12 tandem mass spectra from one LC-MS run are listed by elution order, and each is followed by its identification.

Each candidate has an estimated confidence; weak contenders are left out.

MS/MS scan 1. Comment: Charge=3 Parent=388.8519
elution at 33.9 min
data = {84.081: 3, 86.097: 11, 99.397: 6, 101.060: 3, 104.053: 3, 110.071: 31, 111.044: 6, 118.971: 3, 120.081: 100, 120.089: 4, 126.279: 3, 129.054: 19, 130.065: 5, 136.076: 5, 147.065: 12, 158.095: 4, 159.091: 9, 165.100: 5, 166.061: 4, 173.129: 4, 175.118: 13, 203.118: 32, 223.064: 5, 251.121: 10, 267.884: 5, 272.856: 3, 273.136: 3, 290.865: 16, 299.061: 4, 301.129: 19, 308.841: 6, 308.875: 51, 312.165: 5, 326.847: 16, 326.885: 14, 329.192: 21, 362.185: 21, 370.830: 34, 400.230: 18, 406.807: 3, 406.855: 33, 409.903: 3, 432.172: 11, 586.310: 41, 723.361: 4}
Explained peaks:
175.118	y1 +R
329.192	y3 +PG
165.100	y3^2
400.230	y4 +A
586.310	y5 +W
723.361	y6 +H
362.185	y6^2
158.095	y1-NH3
312.165	y3-NH3
251.121	a2
273.136	internal YH-CO
301.129	internal YH
104.053	immonium M
110.071	immonium H
120.081	immonium F
136.076	immonium Y
159.091	immonium W
Proposed peptides:
1. FMYHWAPGR: 0.99
PTMs: none
Calculated mass: 1163.5335 Da
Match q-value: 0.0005

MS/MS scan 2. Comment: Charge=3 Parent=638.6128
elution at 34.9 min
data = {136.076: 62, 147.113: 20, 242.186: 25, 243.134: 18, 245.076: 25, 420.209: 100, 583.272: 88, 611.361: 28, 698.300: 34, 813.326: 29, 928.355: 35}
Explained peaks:
147.113	y1 +K
420.209	y4 +GSE
583.272	y5 +Y
698.300	y6 +D
813.326	y7 +D
928.355	y8 +D
242.186	b2 +IK
243.134	internal LE
245.076	internal ED
136.076	immonium Y
Proposed peptides:
1. IKLEEEDEDDDYGSEK: 0.90
PTMs: none
Calculated mass: 1912.8062 Da
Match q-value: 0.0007

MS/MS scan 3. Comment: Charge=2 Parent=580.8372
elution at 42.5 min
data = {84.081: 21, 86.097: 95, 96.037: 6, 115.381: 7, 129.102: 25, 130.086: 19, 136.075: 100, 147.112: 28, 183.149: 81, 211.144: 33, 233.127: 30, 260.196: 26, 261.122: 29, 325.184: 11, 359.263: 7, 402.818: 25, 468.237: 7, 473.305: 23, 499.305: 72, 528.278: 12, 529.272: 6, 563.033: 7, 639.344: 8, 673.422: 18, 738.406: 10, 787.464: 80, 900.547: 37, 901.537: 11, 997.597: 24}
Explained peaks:
147.112	y1 +K
260.196	y2 +L
359.263	y3 +V
473.305	y4 +N
673.422	y6 +SI
787.464	y7 +N
900.547	y8 +I
997.597	y9 +P
499.305	y9^2
261.122	b2 +YP
129.102	y1-H2O
130.086	y1-NH3
233.127	a2
183.149	internal PI-CO
211.144	internal PI
325.184	internal PIN
639.344	internal PINSIN
84.081	immonium K-NH3
86.097	immonium L/I
136.075	immonium Y
Proposed peptides:
1. YPINSINVLK: 0.99
PTMs: none
Calculated mass: 1159.6601 Da
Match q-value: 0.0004

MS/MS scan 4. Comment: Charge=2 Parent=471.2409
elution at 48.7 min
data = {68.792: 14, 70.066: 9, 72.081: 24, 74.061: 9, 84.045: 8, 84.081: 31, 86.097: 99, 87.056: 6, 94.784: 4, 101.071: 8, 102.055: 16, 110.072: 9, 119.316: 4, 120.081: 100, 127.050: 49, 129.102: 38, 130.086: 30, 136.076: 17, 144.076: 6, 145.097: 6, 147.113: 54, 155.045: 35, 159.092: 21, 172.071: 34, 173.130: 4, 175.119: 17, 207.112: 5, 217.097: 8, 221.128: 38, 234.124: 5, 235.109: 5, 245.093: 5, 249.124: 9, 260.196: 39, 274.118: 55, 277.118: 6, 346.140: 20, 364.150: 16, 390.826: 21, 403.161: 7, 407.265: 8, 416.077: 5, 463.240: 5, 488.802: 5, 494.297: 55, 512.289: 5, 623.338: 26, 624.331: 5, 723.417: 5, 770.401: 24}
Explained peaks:
147.113	y1 +K
260.196	y2 +L
407.265	y3 +F
494.297	y4 +S
623.338	y5 +E
770.401	y6 +F
172.071	b2 +GN
129.102	y1-H2O
130.086	y1-NH3
155.045	b2-NH3
144.076	a2
207.112	internal SF-CO
217.097	internal SF-H2O
235.109	internal SF
249.124	internal FE-CO
277.118	internal FE
346.140	internal FES-H2O
364.150	internal FES
84.045	immonium E-H2O
84.081	immonium K-NH3
86.097	immonium L/I
87.056	immonium N
102.055	immonium E
120.081	immonium F
Proposed peptides:
1. GNFESFLK: 0.99
PTMs: none
Calculated mass: 940.4654 Da
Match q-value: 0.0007

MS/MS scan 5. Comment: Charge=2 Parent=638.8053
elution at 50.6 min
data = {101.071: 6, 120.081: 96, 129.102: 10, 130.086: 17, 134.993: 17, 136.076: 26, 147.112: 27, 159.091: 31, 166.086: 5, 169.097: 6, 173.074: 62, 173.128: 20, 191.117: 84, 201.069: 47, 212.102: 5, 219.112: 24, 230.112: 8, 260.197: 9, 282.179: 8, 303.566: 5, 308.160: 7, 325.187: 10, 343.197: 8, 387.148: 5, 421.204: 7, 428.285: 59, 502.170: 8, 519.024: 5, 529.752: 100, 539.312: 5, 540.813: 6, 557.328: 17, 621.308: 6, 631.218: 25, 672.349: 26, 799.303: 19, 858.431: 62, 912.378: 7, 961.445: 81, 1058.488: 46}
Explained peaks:
147.112	y1 +K
260.197	y2 +I
428.285	y4 +PA
557.328	y5 +E
672.349	y6 +D
858.431	y7 +W
961.445	y8 +C
1058.488	y9 +P
529.752	y9^2
219.112	b2 +AF
129.102	y1-H2O
130.086	y1-NH3
539.312	y5-H2O
421.204	y7-NH3^2
191.117	a2
169.097	internal PA
173.074	internal PC-CO
201.069	internal PC
282.179	internal PAI
387.148	internal PCW
502.170	internal PCWD
631.218	internal PCWDE
120.081	immonium F
159.091	immonium W
Proposed peptides:
1. AFPCWDEPAIK: 0.99
PTMs: none
Calculated mass: 1275.5958 Da
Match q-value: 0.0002

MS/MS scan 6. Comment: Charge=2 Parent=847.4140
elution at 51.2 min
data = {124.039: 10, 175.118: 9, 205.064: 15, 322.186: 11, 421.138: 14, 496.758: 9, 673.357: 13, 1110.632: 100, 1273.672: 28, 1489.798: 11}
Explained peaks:
175.118	y1 +R
673.357	y5
1110.632	y9
1273.672	y10 +Y
205.064	b2 +GM[+15.9949]
421.138	b4 +SE
Proposed peptides:
1. GM[+15.9949]SEYPNLLEQIQR: 0.90
PTMs: oxidation on M2
Calculated mass: 1692.8141 Da
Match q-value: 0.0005

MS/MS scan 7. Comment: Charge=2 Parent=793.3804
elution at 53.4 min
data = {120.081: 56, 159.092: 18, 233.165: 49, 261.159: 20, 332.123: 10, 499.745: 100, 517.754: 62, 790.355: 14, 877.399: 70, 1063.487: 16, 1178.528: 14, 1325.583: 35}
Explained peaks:
790.355	y7
877.399	y8 +S
1063.487	y10 +SV
1178.528	y11 +D
1325.583	y12 +F
261.159	b2 +FL
233.165	a2
120.081	immonium F
Proposed peptides:
1. FLFDSVSSQDDGLR: 0.90
PTMs: none
Calculated mass: 1584.7420 Da
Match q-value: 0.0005

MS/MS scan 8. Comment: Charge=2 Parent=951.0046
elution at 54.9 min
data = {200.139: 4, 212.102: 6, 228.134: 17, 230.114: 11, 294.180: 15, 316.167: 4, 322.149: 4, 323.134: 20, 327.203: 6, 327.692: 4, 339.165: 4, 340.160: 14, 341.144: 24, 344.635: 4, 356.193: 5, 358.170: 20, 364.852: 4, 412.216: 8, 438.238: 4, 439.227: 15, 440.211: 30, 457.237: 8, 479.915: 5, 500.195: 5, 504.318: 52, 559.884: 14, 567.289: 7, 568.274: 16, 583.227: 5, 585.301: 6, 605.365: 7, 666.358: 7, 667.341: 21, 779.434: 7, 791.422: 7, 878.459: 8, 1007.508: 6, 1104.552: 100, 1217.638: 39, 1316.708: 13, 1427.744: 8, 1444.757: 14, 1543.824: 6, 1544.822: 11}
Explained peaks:
294.180	y2 +FK
504.318	y4 +PL
605.365	y5 +T
791.422	y7 +GE
878.459	y8 +S
1007.508	y9 +E
1104.552	y10 +P
1217.638	y11 +L
1316.708	y12 +V
1444.757	y13 +Q
1543.824	y14 +V
230.114	b2 +QT
358.170	b3 +Q
457.237	b4 +V
585.301	b5 +Q
1427.744	y13-NH3
212.102	b2-H2O
340.160	b3-H2O
341.144	b3-NH3
439.227	b4-H2O
440.211	b4-NH3
567.289	b5-H2O
568.274	b5-NH3
666.358	b6-H2O
667.341	b6-NH3
779.434	b7-H2O
200.139	internal QV-CO
228.134	internal QV
327.203	internal VQV
356.193	internal QVQ
500.195	internal PESGE
1544.822	y14+i
Proposed peptides:
1. QTQVQVLPESGETPLFK: 0.99
PTMs: none
Calculated mass: 1899.9942 Da
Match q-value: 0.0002

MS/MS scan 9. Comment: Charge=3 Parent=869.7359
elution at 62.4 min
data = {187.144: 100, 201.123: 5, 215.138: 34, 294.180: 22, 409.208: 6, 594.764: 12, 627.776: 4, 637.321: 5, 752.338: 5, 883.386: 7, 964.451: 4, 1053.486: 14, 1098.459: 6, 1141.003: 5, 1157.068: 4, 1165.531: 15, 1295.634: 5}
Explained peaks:
294.180	y2 +FK
409.208	y3 +D
637.321	y5 +DI
752.338	y6 +D
883.386	y7 +M
1053.486	y9 +GL
1295.634	y11 +IE
215.138	b2 +TI
1165.531	y10-NH3
187.144	a2
201.123	internal LS
Proposed peptides:
1. TILSANNDHM[+15.9949]AQIEGLMDDIDFK: 0.90
PTMs: oxidation on M10
Calculated mass: 2606.1993 Da
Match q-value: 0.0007

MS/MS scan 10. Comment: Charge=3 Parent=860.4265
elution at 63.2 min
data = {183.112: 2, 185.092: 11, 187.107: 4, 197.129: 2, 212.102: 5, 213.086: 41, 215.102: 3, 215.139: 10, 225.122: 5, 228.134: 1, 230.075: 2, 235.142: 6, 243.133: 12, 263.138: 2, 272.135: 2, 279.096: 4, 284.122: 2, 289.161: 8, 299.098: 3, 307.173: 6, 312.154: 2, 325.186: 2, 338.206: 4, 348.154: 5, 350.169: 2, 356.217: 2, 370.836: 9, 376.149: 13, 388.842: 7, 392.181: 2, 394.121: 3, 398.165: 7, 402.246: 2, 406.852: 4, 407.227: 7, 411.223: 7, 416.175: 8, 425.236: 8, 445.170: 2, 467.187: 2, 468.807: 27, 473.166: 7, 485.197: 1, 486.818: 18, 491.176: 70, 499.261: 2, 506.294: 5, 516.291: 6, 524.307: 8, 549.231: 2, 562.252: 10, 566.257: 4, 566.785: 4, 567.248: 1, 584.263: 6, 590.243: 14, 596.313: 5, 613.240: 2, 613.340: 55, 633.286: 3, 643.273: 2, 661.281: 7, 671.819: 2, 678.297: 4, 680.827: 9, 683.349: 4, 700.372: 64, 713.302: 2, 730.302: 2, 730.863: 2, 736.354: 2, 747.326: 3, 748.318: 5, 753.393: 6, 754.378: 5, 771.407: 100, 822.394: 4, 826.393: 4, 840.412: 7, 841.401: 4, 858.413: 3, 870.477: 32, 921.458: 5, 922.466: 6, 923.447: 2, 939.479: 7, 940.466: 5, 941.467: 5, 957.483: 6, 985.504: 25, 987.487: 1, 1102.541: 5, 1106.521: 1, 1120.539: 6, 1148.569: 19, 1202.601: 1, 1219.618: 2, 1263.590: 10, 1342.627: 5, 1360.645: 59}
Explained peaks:
289.161	y2 +NR
402.246	y3 +I
516.291	y4 +N
613.340	y5 +P
307.173	y5^2
700.372	y6 +S
771.407	y7 +A
870.477	y8 +V
985.504	y9 +D
1148.569	y10 +Y
1263.590	y11 +D
1360.645	y12 +P
680.827	y12^2
243.133	b2 +EL
356.217	b3 +L
858.413	b8
957.483	b9 +V
1120.539	b10 +Y
1219.618	b11 +V
272.135	y2-NH3
499.261	y4-NH3
596.313	y5-NH3
683.349	y6-NH3
753.393	y7-H2O
754.378	y7-NH3
1342.627	y12-H2O
671.819	y12-H2O^2
225.122	b2-H2O
338.206	b3-H2O
425.236	b4-H2O
524.307	b5-H2O
840.412	b8-H2O
939.479	b9-H2O
940.466	b9-NH3
1102.541	b10-H2O
1202.601	b11-NH3
215.139	a2
185.092	internal SP
187.107	internal SV
197.129	internal VP
212.102	internal PN
213.086	internal PD
215.102	internal DV
228.134	internal NI
230.075	internal ND
235.142	internal VY-CO
263.138	internal VY
279.096	internal DY
312.154	internal VPD
325.186	internal PNI
350.169	internal SVY
376.149	internal PDY
394.121	internal DYD
416.175	internal SVND
491.176	internal PDYD
590.243	internal PDYDV
661.281	internal PDYDVA
941.467	b9-NH3+i
Proposed peptides:
1. ELLSVNDSVYVPDYDVASPNINR: 0.99
PTMs: none
Calculated mass: 2578.2551 Da
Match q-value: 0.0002

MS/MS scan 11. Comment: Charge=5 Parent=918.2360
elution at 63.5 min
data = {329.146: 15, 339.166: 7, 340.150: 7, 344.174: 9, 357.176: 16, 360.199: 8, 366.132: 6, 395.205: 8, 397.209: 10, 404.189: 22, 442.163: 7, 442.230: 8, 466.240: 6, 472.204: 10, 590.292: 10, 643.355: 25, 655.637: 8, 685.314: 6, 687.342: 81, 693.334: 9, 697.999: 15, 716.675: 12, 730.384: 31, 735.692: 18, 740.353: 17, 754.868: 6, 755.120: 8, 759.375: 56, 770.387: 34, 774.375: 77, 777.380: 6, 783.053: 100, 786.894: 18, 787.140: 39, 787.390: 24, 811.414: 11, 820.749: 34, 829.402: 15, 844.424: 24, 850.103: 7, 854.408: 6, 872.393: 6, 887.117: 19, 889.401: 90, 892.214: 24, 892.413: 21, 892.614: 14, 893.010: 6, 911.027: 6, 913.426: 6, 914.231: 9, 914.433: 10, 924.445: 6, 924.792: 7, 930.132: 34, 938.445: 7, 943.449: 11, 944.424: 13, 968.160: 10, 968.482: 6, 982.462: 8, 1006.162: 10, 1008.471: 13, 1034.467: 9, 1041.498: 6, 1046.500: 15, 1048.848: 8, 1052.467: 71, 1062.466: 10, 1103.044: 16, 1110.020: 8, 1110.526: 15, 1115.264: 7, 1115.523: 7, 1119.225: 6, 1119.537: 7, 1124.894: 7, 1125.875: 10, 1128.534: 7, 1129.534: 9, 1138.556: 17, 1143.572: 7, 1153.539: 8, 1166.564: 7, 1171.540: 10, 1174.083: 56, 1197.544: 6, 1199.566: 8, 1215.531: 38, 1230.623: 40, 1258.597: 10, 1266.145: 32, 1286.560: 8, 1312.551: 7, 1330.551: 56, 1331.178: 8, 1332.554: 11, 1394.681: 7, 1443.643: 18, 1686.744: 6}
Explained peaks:
404.189	y3 +NDR
590.292	y5 +SV
687.342	y6 +P
344.174	y6^2
774.375	y7 +S
889.401	y8 +D
1052.467	y9 +Y
1215.531	y10 +Y
1330.551	y11 +D
1443.643	y12 +L
1686.744	y14 +NE
395.205	b3 +KHE
466.240	b4 +A
944.424	b8
1128.534	b10 +LA
1199.566	b11 +A
982.462	b17^2
1046.500	b18^2 +Q
697.999	b18^3
1103.044	b19^2 +I
735.692	b19^3
1138.556	b20^2 +A
759.375	b20^3
1174.083	b21^2 +A
783.053	b21^3
1230.623	b22^2 +I
820.749	b22^3
1266.145	b23^2 +A
844.424	b23^3
887.117	b24^3 +Q
1394.681	b25^2 +E
930.132	b25^3
1048.848	b28^3 +LNE
1124.894	b30^3 +LD
1034.467	y9-H2O
1312.551	y11-H2O
1110.526	b10-H2O
1129.534	b20-H2O^2
329.146	internal AQE
339.166	internal VEQ-H2O
357.176	internal VEQ
366.132	internal YDS
442.163	internal DYY
442.230	internal EQIA
472.204	internal NELD
Proposed peptides:
1. KHEAFESDLAAHQDRVEQIAAIAQELNELDYYDSPSVNDR: 0.99
PTMs: none
Calculated mass: 4586.1586 Da
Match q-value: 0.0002

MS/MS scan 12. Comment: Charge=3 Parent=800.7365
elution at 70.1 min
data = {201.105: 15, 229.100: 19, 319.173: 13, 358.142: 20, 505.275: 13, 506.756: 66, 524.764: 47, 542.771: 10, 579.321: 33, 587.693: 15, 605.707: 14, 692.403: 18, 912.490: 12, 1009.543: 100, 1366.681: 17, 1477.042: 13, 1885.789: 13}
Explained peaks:
319.173	y3 +GSR
579.321	y5 +FL
692.403	y6 +L
912.490	y8 +GY
1009.543	y9 +P
505.275	y9^2
1366.681	y12 +PME
201.105	internal PM-CO
229.100	internal PM
358.142	internal PME
Proposed peptides:
1. AAASVLTTSMTPMEPGYLFLGSR: 0.90
PTMs: none
Calculated mass: 2399.1865 Da
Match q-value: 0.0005

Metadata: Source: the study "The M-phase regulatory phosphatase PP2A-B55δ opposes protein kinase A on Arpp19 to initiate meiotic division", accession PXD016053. The origin of the sample is Xenopus laevis. Proteins trypsin-digested overnight, desalted on ZipTip C18; nanoLC (50 cm PepMap C18, 98 min gradient) on Q Exactive Plus, full scan 70,000 resolution, HCD Top20 data-dependent MS/MS. The proteins were cleaved with trypsin. Mass spectrometer used: Q Exactive Plus.